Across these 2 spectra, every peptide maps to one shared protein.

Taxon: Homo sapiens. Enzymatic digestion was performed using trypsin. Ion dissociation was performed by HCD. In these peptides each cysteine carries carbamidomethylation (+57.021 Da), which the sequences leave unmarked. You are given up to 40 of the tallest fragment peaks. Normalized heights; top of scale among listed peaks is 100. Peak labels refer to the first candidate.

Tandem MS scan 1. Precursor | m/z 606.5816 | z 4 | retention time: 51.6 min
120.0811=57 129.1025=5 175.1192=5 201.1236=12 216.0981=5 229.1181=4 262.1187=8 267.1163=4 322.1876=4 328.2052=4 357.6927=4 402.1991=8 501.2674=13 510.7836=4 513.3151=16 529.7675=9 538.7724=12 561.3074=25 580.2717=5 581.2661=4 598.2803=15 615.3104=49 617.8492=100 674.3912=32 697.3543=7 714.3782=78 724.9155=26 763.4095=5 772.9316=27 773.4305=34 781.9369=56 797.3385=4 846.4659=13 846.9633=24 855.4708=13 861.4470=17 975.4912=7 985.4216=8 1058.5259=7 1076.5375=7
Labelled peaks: 617.8492 y10^2; 714.3782 b7; 120.0811 imm F; 781.9369 y13^2; 615.3104 b6; 773.4305 y13-NH3^2; 674.3912 y11^2; 772.9316 y13-H2O^2; 724.9155 y12^2; 561.3074 y9^2; 846.9633 y14-NH3^2; 861.4470 b8; 513.3151 y4; 598.2803 b6-NH3; 501.2674 b5; 855.4708 y14^2; 846.4659 y14-H2O^2; 538.7724 b10^2; 529.7675 b10-H2O^2; 262.1187 int(FN); 402.1991 b4; 1058.5259 b10-H2O; 1076.5375 b10; 975.4912 b9; 697.3543 b7-NH3; 216.0981 int(NT); 175.1192 y1; 763.4095 y6; 510.7836 y8^2; 357.6927 b7^2
Proposed peptides:
1. KGTDVNVFNTILTTRSYPQLR (99%)

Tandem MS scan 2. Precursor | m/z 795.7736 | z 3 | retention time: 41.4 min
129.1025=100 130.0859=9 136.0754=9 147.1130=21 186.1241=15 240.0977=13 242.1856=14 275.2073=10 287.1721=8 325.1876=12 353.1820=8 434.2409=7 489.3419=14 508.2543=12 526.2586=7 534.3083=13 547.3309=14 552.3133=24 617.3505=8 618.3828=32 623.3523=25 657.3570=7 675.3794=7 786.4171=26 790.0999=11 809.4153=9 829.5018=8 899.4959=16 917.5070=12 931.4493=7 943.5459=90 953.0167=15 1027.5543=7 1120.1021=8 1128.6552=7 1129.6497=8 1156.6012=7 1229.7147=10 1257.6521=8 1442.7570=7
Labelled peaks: 129.1025 y1-H2O; 943.5459 y8; 618.3828 y5; 786.4171 b7; 623.3523 b6; 552.3133 b5; 147.1130 y1; 899.4959 b8; 186.1241 int(GK); 953.0167 y17^2; 489.3419 y4; 242.1856 int(IK); 534.3083 b5-H2O; 240.0977 b2; 917.5070 y16^2; 325.1876 a3; 790.0999 parent-NH3^3; 275.2073 y2; 1229.7147 y11; 130.0859 y1-NH3; 136.0754 imm Y; 353.1820 b3; 287.1721 int(TGK); 1257.6521 b11; 1120.1021 b20^2; 1129.6497 y10 isotope; 1027.5543 b9; 434.2409 int(KAAY); 1128.6552 y10; 1156.6012 b10; 1442.7570 b13
Proposed peptides:
1. [-17.0265]-QQIKAAYLQETGKPLDETLKK (99%)

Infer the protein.
Annexin A1 (ANXA1, P04083).

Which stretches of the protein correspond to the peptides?
QQIKAAYLQETGKPLDETLKK (78-98), KGTDVNVFNTILTTRSYPQLR (214-234).

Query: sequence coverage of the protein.
Covered: 42 of 346 residues = 12%.